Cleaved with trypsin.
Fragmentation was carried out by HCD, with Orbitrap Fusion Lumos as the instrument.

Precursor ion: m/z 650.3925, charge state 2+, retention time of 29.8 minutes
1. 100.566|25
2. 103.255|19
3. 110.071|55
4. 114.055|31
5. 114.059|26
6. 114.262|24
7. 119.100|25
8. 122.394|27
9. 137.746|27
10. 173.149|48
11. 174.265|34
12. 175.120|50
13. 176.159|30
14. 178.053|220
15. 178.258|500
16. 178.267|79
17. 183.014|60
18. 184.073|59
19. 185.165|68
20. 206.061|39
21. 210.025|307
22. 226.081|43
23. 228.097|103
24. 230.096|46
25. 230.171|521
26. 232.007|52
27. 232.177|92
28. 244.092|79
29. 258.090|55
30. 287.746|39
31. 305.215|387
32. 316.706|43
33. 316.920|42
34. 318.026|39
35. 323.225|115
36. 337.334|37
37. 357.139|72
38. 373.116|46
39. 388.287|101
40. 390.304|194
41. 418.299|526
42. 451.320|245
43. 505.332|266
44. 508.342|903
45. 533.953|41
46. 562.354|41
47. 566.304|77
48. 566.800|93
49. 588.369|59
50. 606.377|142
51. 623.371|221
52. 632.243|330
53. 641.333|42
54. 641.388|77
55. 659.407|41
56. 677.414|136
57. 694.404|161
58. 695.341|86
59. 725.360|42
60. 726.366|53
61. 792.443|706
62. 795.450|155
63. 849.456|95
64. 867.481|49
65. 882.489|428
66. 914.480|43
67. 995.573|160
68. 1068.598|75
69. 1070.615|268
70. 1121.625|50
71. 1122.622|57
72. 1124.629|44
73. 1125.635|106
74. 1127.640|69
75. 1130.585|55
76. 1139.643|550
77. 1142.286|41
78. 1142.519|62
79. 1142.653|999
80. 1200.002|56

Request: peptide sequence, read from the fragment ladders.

The 2+ precursor ion, m/z 650.3925, has neutral mass 1298.770 Da.

y series (read from the C-terminus; start 19.018, water plus a proton):
y1 451.320: +432.302 = K(+304.21)
y2 508.342: +57.022 = G
y3 623.371: +115.029 = D
y4 694.404: +71.033 = A
y5 795.450: +101.046 = T
y6 882.489: +87.039 = S
Last y ion to whole peptide (MH+): 417.29 = L/I with the terminal +304.21

b ladder as read from the N-terminus, with a proton (1.007) as the base:
b1 418.299: +417.292 = L/I with the terminal +304.21
b2 505.332: +87.033 = S
b3 606.377: +101.045 = T
b4 677.414: +71.037 = A
b5 792.443: +115.029 = D
b6 849.456: +57.013 = G
Beyond the last b ion, up to the whole peptide (MH+, less water): 432.31 = K(+304.21)

(+304.21)-LSTADGK(+304.21) matches; calculated mass 1298.769 Da. The mass differences alone cannot distinguish L from I.

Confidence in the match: 99%
Assigned peaks: 244.092: internal-ADG, 305.215: intact tag, 390.304: a1, 418.299: b1, 451.320: y1, 505.332: b2, 508.342: y2, 588.369: b3-H2O, 606.377: b3, 623.371: y3, 641.388: precursor-H2O 2+, 659.407: b4-H2O, 677.414: b4, 694.404: y4, 792.443: b5, 795.450: y5, 849.456: b6, 882.489: y6